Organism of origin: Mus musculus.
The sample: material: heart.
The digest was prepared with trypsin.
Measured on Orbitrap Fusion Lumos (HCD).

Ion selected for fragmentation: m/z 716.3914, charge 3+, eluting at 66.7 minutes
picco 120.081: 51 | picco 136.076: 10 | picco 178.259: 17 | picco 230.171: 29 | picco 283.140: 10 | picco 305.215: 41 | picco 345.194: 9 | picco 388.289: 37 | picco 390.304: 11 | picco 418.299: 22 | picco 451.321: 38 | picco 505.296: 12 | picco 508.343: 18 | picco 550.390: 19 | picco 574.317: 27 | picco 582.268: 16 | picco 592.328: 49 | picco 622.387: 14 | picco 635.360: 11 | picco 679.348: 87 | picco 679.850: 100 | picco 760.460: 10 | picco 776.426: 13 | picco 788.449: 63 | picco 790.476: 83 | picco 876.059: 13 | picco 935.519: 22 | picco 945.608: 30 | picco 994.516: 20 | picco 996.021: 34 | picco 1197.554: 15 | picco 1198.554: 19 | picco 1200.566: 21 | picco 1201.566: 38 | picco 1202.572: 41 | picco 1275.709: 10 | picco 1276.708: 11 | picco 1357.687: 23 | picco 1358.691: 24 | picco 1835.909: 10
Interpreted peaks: 451.321 y1, 508.343 y2, 622.387 y3, 790.476 y5, 418.299 b1, 776.426 b4, 1357.687 b8, 679.348 b8^2, 390.304 a1, 283.140 internal PAN, 582.268 internal DRYF, 120.081 F immonium, 136.076 Y immonium, 305.215 tag ion, 679.850 b8^2+i, 1358.691 b8+i
Call: (tmtpro)-LWGDRYFDPANGK(tmtpro) (confidence 99%)
Mods: a TMTpro tag on the N-terminus and a TMTpro tag on K13
Chemical formula: C87[13C]14H149N21[15N]4O26
Calculated mass: 2146.1457 Da
Precursor mass error: +3.1 ppm
Bonds covered: 6 of 12
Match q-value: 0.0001
Source protein: Elongation factor 2 (Eef2, P58252)
Protein positions: 260-272
Precursor neutral mass: 2146.152 Da
Order taken from the database: W2-D4, R5-D8, P9-A10